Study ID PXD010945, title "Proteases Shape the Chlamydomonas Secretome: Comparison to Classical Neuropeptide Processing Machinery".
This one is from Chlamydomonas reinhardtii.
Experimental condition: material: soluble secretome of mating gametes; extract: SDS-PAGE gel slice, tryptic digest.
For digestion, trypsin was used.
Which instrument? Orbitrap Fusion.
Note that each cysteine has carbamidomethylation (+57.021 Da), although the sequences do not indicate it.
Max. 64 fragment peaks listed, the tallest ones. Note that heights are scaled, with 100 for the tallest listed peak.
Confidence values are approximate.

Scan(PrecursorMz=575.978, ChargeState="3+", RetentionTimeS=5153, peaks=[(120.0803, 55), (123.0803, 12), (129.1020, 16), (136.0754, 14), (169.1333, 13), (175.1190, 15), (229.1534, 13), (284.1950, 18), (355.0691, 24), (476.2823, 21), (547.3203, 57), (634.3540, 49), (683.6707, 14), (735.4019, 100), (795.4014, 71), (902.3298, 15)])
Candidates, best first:
  KVFSEFGPVTSASITR (prob. 90%)
Molecular formula: C78H124N20O24 | Calculated monoisotopic mass: 1724.9097 Da | From protein: Uncharacterized protein (CHLRE_01g038850v5, A0A2K3E781) | Residues: 667-682 | Protein's organism: Chlamydomonas reinhardtii
Identified fragments:
y1	175.1190
y4	476.2823
y5	547.3203
y6	634.3540
y7	735.4019
b7	795.4014
imm F	120.0803